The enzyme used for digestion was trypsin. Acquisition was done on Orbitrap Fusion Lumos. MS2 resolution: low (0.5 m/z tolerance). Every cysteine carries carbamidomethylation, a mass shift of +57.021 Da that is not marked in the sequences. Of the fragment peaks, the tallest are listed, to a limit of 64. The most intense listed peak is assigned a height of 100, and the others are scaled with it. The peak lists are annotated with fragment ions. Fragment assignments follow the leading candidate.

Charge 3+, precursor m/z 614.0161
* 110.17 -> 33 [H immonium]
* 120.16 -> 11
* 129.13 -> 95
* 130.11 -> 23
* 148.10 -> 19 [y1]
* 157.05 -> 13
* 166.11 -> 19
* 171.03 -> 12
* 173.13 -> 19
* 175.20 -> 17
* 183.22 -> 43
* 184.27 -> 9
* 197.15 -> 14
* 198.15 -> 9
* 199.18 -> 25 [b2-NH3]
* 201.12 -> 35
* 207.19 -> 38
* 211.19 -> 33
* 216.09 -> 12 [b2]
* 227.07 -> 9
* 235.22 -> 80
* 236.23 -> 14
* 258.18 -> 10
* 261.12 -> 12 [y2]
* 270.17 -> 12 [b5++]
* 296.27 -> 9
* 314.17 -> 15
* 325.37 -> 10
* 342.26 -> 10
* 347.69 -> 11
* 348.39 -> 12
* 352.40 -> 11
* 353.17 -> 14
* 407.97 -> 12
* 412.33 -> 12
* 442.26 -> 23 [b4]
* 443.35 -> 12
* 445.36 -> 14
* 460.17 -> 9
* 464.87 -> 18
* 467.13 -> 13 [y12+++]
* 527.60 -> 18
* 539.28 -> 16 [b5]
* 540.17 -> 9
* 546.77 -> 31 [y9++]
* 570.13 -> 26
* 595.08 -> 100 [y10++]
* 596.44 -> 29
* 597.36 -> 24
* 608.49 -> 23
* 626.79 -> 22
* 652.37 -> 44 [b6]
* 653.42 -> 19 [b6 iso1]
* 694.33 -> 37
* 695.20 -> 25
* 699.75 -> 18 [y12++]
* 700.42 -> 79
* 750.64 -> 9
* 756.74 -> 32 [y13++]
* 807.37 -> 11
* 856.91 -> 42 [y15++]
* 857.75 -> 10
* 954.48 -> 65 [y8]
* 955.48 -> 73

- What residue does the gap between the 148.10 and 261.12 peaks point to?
  The step is 113.02; leucine or isoleucine (L/I) has residue mass 113.08 and matches it.

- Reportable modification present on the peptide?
  No reportable modification.

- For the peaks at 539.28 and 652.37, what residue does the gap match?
  The gap equals 113.09 and corresponds to leucine or isoleucine (L/I), which has a residue mass of 113.08.

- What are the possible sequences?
  KSIIPLPHPVRPEDIE (very strong)

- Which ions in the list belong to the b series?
  b2, b4, b5 and b6.

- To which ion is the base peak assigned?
  The peak at m/z 595.08 belongs to y10++, i.e. the last 10 residues (PHPVRPEDIE), charge 2+.